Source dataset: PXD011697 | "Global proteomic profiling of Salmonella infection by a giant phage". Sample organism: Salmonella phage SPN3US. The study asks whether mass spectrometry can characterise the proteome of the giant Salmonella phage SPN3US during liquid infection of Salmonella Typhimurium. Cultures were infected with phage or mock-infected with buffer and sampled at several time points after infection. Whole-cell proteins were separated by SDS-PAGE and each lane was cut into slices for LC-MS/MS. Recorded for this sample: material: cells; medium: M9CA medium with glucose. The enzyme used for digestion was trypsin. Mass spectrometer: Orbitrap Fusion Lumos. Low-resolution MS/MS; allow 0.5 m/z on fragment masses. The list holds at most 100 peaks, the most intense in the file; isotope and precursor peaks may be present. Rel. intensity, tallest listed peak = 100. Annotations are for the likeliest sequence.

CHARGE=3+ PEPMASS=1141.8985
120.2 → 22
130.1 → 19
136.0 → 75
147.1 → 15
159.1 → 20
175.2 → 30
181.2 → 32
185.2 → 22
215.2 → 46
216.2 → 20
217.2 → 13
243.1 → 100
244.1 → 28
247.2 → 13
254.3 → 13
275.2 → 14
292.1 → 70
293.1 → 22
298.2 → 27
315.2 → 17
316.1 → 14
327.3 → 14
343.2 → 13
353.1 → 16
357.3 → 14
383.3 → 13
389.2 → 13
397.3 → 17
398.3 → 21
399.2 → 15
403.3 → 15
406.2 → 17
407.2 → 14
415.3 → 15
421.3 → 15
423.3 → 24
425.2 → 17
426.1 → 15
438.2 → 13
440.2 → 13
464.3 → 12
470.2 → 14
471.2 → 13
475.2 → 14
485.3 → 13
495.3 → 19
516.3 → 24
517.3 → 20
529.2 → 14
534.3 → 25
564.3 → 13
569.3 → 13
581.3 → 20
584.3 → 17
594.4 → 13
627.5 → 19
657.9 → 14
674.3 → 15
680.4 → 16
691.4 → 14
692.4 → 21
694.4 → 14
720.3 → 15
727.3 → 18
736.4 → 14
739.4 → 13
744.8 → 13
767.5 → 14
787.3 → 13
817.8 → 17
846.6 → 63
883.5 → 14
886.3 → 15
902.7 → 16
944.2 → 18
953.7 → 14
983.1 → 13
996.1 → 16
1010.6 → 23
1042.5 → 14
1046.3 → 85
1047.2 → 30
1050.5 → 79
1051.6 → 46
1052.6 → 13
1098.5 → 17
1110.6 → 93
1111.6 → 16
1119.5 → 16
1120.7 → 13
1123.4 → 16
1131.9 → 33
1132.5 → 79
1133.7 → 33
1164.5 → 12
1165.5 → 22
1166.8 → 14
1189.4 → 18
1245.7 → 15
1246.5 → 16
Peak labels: 175.2 (y1 +R) | 425.2 (y3 +SY) | 581.3 (y5 +GV) | 680.4 (y6 +V) | 1050.5 (y10) | 1165.5 (y11 +N[+0.9840]) | 846.6 (y16++) | 953.7 (y18++ +TI) | 1010.6 (y19++ +N) | 1046.3 (y20++ +A) | 1131.9 (y22++ +GN) | 243.1 (b2 +LE) | 406.2 (b3 +Y) | 534.3 (b4 +Q) | 720.3 (b5 +W) | 215.2 (a2) | 767.5 (y7 or y14++) | 136.0 (Imm-Y) | 159.1 (Imm-W) | 1051.6 (y10 13C)
Matches:
1. LEYQWTNNIGNANTIGTRPDN[+0.9840]GLLSVGVSYR: 0.90
Molecular formula: C149H231N43O50; Precursor mass error: -3.5 ppm; Share of listed intensity explained: 33%; Bond coverage: 15 of 30; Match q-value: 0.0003; Precursor neutral mass: 3422.674 Da; Order taken from the database: L1-E2, T6-I9, G10-N11, T14-I15, G16-D20, G22-S25, G27-V28, S29-Y30